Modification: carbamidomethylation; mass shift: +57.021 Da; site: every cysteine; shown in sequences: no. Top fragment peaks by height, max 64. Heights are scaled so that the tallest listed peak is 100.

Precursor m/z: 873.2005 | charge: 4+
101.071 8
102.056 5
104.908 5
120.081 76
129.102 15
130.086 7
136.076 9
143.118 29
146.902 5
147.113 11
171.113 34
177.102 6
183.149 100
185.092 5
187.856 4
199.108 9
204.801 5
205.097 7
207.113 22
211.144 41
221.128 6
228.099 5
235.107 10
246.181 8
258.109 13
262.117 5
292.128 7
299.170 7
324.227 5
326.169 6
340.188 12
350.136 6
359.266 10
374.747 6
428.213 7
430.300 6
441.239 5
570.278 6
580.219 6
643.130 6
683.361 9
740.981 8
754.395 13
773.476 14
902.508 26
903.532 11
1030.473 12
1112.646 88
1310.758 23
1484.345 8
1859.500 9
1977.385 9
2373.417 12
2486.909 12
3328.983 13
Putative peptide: AVQEFNQNVEGSPILGFSFDPTPIETELALVK - 0.90
Precursor error: +0.4 ppm
Bond coverage: 11 of 31
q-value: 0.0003
Precursor neutral mass: 3488.773 Da
Assigned peaks: 147.113: y1 +K | 246.181: y2 +V | 359.266: y3 +L | 430.300: y4 +A | 773.476: y7 +TEL | 902.508: y8 +E | 1112.646: y10 +PI | 1310.758: y12 +PT | 171.113: b2 +AV | 299.170: b3 +Q | 428.213: b4 +E | 129.102: y1-H2O | 130.086: y1-NH3 | 143.118: a2 | 177.102: internal-GF-CO | 183.149: internal-PI-CO | 185.092: internal-SP | 199.108: internal-PT | 205.097: internal-GF | 207.113: internal-FS-CO | 211.144: internal-PI | 235.107: internal-FS | 258.109: internal-QE | 262.117: internal-FN | 292.128: internal-GFS | 324.227: internal-PIL | 340.188: internal-PIE | 350.136: internal-SFD | 570.278: internal-PIETE | 683.361: internal-PIETEL | 101.071: imm. Q | 102.056: imm. E | 120.081: imm. F

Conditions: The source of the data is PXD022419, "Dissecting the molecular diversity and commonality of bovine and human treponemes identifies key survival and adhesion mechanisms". Sample conditions: material: cell pellet. Protease for the digest: trypsin. Spectra were acquired on Q Exactive.